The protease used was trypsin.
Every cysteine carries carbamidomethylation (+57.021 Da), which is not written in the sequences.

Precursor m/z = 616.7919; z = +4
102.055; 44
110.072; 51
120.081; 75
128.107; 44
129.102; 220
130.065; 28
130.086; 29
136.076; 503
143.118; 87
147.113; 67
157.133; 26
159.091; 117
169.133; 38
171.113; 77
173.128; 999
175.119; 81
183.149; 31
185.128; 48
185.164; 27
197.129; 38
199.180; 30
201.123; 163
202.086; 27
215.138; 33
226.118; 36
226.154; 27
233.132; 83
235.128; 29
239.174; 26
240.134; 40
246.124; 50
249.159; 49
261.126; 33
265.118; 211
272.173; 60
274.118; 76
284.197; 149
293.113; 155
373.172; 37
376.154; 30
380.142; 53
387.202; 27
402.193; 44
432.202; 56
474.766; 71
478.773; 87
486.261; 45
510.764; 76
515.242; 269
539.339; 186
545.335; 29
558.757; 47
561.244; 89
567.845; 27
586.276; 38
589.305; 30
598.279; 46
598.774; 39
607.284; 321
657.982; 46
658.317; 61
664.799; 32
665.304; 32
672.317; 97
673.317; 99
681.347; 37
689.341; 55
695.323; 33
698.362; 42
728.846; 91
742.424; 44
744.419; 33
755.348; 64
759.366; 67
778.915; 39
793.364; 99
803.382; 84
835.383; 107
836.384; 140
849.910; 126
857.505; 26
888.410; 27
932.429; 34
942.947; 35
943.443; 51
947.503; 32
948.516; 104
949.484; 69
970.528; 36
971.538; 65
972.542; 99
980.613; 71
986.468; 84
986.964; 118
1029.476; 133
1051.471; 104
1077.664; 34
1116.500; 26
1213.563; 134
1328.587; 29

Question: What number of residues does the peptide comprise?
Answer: The peptide is 20 residues long.

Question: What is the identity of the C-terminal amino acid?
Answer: Arginine, R.

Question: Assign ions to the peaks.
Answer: 175.119 y1, 272.173 y2, 432.202 y3, 561.244 y4, 689.341 y5, 803.382 y6, 402.193 y6++, 932.429 y7, 1029.476 y8, 515.242 y8++, 1116.500 y9, 558.757 y9++, 1213.563 y10, 607.284 y10++, 1328.587 y11, 664.799 y11++, 728.846 y12++, 793.364 y13++, 849.910 y14++, 942.947 y15++, 986.468 y16++, 657.982 y16+++, 755.348 y18+++, 201.123 b2, 888.410 b15++, 672.317 y5-NH3, 598.279 y10-H2O++, 598.774 y10-NH3++, 943.443 b16-H2O++, 173.128 a2, 246.124 internal SW-CO, 265.118 internal YE-CO, 274.118 internal SW, 293.113 internal YE, 373.172 internal EKD, 380.142 internal YES, 387.202 internal SWL, 102.055 Imm-E, 136.076 Imm-Y, 159.091 Imm-W, 658.317 y16+++ 13C, 665.304 y11++ 13C, 986.964 y16++ 13C

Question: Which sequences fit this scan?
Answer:
1) SLYESWLEKDPSPENKECPR, high, 99%

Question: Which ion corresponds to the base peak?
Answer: m/z 173.128 is identified as a2, representing the first 2 residues (SL), charge 1+, minus CO.

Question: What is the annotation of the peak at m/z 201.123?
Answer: m/z 201.123 is assigned as b2, that is, the first 2 residues (SL), charge 1+.

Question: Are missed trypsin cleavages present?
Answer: Number missed: 2, directly after K9 and K16.